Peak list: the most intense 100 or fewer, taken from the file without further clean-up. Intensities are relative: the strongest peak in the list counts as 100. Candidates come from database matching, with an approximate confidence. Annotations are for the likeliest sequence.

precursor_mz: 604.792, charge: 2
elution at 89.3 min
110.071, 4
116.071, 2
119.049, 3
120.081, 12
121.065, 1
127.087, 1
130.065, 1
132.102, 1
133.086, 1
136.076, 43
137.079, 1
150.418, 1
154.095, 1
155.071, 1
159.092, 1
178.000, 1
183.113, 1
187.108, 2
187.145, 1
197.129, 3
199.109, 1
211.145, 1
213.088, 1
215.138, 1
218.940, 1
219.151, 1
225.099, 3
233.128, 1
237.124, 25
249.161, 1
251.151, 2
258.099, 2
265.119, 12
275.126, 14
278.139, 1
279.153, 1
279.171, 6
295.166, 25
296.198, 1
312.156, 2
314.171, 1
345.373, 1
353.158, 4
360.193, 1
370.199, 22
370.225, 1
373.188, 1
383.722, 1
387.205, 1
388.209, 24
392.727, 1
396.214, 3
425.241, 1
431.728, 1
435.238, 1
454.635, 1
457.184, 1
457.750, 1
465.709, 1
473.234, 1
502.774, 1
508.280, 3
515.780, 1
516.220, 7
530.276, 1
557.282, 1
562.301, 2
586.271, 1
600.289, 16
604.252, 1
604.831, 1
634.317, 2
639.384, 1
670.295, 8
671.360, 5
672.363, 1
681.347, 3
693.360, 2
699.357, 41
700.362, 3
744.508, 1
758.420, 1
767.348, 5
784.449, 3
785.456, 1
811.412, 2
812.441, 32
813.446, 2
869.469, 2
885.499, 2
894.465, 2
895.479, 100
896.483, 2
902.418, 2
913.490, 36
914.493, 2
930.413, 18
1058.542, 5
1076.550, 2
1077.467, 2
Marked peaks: y(1) +L at 132.102, y(2) +F at 279.171, y(6) at 693.360, b(2) +SH at 225.099, b(3) +Q at 353.158, b(4) +Y at 516.220, b(6) +PG at 670.295, b(7) +P at 767.348, b(8) +Y at 930.413, b(8)++ at 465.709, a(8) at 902.418, imm(H) at 110.071, imm(F) at 120.081, imm(Y) at 136.076, imm(Y) 13C at 137.079
Shortlist:
  SHQYPGPYFL (prob. 99%)
Formula: C59H77N13O15; Monoisotopic mass: 1207.5662 Da; Backbone bonds with an ion: 7 of 9; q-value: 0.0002; Protein's organism: Homo sapiens; Order not fixed by the main ion series: S1-H2, P5-G6
Another precursor seems to contribute: HHIPDVITYL (2+, m/z 604.33): b(2) at 275.126, y(2) at 295.166, b(3) at 388.209, y(3) at 396.214, b(5) at 600.289, b(6) at 699.357, b(7) at 812.441, b(8) at 913.490, b(9) at 1076.550

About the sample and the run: Sample: Homo sapiens. Sample details: material: primary tumor tissue (colon); clinical group: colorectal adenocarcinoma; extract: HLA class I peptides (W6/32 immunoprecipitation). There was no protease digestion in this experiment. Which instrument? Orbitrap Ascend.